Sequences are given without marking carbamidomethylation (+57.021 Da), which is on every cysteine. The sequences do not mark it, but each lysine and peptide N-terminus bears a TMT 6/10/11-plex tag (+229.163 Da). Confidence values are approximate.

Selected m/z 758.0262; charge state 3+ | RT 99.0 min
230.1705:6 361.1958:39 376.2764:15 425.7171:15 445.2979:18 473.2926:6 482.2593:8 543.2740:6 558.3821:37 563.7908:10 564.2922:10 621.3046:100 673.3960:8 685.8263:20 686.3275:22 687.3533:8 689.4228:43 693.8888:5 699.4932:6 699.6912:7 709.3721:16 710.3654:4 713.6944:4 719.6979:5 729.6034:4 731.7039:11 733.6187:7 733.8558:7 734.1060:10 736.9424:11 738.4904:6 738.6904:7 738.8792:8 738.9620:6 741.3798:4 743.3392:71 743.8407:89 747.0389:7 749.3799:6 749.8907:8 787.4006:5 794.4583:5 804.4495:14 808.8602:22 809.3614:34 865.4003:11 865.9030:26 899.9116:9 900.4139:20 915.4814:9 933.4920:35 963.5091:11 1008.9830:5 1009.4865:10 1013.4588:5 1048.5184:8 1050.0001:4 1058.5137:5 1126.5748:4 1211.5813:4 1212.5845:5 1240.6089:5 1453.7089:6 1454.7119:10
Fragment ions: 376.28 (y1 +K), 543.27 (y2 +S[+79.9663]), 787.40 (y4 +ML), 361.20 (b4++), 425.72 (b5++ +E), 963.51 (b6 +I), 482.26 (b6++), 1126.57 (b7 +Y), 563.79 (b7++), 621.30 (b8++ +D), 685.83 (b9++ +E), 743.34 (b10++ +D), 808.86 (b11++ +M), 865.40 (b12++ +L), 445.30 (y2-H3PO4), 558.38 (y3-H3PO4), 689.42 (y4-H3PO4), 804.45 (y5-H3PO4), 933.49 (y6-H3PO4), 1013.46 (y6-H2O), 1048.52 (y7-H3PO4), 1211.58 (y8-H3PO4), 1453.71 (y10-H3PO4), 899.91 (b13-H3PO4++), 230.17 (tag ion), 564.29 (b7++ isotope), 686.33 (b9++ isotope), 743.84 (b10++ isotope), 809.36 (b11++ isotope), 900.41 (b13-H3PO4++ isotope), 1212.58 (y8-H3PO4 isotope), 1454.71 (y10-H3PO4 isotope)
Proposed sequence: RGYDEIYDEDMLS[+79.9663]K (confidence 99%)
PTMs: phosphorylation on S13
Chemical formula: C90[13C]8H153N20[15N]2O35PS
Calculated monoisotopic mass: 2271.0536 Da
Precursor error: +1.4 ppm
Matched intensity: 75%
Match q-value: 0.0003
From protein: Regulator of chromosome condensation, putative (PF3D7_0711500, C0H4M6)
Location: 471-484
Protein's organism: Plasmodium falciparum
Order not shown by the fragments: R1-D4

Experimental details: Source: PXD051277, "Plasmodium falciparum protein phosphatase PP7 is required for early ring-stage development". The sample was taken from Plasmodium falciparum 3D7. Experimental condition: strain: 3D7 DiCre PP7-HA:loxP; material: schizonts (saponin-lysed parasite pellet); medium: RPMI 1640 with Albumax II in human erythrocytes; extract: SMOAC phosphopeptide enrichment, basic reversed-phase fractionation; tmt channels: vehicle (DMSO) vs rapamycin-induced PP7 disruption, 5 each; fraction: fraction 4. Peptides were generated by digestion with trypsin. Run on Orbitrap Eclipse, fragmented with CID.